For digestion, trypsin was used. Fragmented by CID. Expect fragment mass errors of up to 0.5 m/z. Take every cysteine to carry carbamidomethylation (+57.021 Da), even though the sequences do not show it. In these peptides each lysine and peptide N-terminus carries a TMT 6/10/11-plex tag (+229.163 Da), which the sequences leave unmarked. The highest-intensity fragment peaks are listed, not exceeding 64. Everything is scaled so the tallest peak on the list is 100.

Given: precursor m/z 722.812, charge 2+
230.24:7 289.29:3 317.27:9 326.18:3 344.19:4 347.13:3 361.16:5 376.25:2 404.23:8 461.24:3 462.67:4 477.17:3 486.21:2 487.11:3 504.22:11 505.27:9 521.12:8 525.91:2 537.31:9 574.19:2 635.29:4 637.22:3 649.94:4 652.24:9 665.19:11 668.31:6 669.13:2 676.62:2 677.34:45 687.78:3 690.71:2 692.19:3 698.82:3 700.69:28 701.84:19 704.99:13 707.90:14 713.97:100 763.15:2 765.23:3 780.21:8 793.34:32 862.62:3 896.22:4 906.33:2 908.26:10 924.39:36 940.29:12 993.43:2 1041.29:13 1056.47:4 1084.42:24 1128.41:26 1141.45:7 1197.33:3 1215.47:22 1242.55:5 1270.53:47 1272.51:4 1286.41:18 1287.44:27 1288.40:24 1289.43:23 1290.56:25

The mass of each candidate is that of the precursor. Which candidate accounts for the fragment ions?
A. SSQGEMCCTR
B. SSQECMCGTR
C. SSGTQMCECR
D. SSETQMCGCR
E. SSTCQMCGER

Answer: E
In terms of matched b and y ions, the counts are 6 for A, 6 for B, 8 for C, 6 for D and 17 for E.

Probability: 0.99
Peaks accounted for: a1 (289.29); b1 (317.27); y3-NH3 (344.19); y3 (361.16); a2 (376.25); b2 (404.23); a3 (477.17); y4-NH3 (504.22); b3 (505.27); y4 (521.12); y5-NH3 (635.29); a4 (637.22); y5 (652.24); b4 (665.19); parent-H2O++ (713.97); y6 (780.21); b5 (793.34); b6-H2O (906.33); b6 (924.39); y7 (940.29); y8 (1041.29); a7 (1056.47); b7 (1084.42); y9 (1128.41); b8 (1141.45); a9 (1242.55); b9 (1270.53)